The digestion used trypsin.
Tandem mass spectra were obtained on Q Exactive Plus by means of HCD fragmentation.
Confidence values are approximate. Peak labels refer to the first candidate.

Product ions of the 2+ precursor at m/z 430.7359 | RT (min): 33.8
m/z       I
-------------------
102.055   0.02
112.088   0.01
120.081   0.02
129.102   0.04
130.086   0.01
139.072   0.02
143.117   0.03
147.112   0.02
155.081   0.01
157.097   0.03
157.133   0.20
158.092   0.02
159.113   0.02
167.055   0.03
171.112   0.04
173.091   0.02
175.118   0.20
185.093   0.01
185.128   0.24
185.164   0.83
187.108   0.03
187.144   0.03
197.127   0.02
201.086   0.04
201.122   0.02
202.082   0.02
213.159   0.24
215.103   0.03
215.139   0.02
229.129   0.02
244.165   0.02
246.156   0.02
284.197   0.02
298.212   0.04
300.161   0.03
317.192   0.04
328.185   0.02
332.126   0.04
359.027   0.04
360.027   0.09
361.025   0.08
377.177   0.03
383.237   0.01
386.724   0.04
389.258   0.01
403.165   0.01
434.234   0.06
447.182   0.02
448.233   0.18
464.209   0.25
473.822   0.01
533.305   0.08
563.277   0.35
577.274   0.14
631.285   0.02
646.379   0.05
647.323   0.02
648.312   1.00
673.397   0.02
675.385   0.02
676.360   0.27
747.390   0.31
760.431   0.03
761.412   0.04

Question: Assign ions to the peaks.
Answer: 648.31 is y6 | 185.16 is a2 | 213.16 is b2 | 175.12 is y1 | 448.23 is y4 | 577.27 is y5 | 317.19 is y3 | 201.09 is AE internal | 332.13 is AEM internal | 171.11 is VA internal | 143.12 is VA-CO internal | 229.13 is y2-NH3 | 158.09 is y1-NH3 | 284.20 is b3 | 173.09 is AE-CO internal | 246.16 is y2 | 102.06 is Imm-E | 631.29 is y6-NH3 | 403.17 is AEMA internal | 112.09 is Imm-R-NH3

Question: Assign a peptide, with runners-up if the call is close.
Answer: LVAEMAAR
Confidence in the match: 0.99
Next best: nothing close
Another precursor seems to contribute: IAIVSSDR (2+), giving 185.13 is b2 | 298.21 is b3 | 377.18 is y3 | 464.21 is y4 | 563.28 is y5 | 676.36 is y6